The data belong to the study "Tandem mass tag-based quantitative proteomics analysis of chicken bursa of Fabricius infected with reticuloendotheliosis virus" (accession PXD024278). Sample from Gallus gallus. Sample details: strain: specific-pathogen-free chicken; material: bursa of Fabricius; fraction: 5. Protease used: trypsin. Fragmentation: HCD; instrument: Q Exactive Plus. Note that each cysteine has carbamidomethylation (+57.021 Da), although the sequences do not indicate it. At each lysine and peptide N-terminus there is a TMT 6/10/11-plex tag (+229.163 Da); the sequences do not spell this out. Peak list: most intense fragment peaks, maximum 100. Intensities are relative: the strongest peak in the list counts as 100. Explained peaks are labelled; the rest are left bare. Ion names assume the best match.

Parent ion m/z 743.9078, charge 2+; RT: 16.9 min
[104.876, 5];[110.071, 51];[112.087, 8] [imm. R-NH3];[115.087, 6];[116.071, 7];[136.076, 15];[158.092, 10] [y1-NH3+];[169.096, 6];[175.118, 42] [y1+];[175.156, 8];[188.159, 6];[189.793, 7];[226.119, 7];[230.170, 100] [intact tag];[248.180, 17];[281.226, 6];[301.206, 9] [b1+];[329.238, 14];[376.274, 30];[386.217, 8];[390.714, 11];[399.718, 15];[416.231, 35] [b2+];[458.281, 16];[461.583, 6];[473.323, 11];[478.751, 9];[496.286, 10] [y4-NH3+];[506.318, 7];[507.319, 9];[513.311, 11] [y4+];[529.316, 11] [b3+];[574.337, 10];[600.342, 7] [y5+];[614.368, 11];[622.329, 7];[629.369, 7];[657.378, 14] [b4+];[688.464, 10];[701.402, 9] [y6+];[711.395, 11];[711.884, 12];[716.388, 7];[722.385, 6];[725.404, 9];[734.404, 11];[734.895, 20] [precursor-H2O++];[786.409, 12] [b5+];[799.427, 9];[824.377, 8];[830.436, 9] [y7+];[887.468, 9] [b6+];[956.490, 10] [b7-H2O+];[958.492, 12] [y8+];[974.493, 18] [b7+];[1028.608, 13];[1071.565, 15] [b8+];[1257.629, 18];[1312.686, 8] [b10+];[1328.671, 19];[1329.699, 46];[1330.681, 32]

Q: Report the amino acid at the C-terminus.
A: R, that is, arginine.

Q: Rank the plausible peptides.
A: ADLQETSPLQR, 99%